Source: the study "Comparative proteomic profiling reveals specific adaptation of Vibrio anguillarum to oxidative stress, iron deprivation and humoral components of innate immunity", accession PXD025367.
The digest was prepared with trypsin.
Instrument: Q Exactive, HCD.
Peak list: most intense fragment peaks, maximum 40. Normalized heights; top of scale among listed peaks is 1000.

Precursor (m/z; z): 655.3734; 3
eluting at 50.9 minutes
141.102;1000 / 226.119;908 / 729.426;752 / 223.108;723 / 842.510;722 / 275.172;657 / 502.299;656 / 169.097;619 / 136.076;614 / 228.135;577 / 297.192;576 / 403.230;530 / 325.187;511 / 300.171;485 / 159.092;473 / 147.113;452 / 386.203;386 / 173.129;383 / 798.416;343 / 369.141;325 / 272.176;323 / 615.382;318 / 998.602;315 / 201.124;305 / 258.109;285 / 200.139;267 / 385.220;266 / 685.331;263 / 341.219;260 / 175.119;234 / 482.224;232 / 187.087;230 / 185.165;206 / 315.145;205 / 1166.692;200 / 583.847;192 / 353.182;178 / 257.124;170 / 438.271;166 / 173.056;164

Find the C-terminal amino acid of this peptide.
Lysine, written K.

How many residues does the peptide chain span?
A total of 19 residues.

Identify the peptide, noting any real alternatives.
- LWQEAGLPAGVLNLVQGAK - 0.99

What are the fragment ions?
internal PA-CO = 141.102, y1 = 147.113, immonium W = 159.092, internal PA = 169.097, y2-H2O = 200.139, y2-NH3 = 201.124, internal PAG = 226.119, internal LN = 228.135, internal QGA = 257.124, internal QE = 258.109, a2 = 272.176, y3 = 275.172, b2 = 300.171, internal WQ = 315.145, internal PAGV = 325.187, internal LNL = 341.219, y4-H2O = 385.220, y4-NH3 = 386.203, y4 = 403.230, internal PAGVL = 438.271, y5 = 502.299, y12++ = 583.847, y6 = 615.382, b6 = 685.331, y7 = 729.426, b7 = 798.416, y8 = 842.510, y10 = 998.602, y12 = 1166.692

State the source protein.
N-succinylglutamate 5-semialdehyde dehydrogenase (astD, A0A289GEU6), residues 183 to 201.

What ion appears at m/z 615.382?
Identity of m/z 615.382: y6 - the last 6 residues (LVQGAK), charge 1+.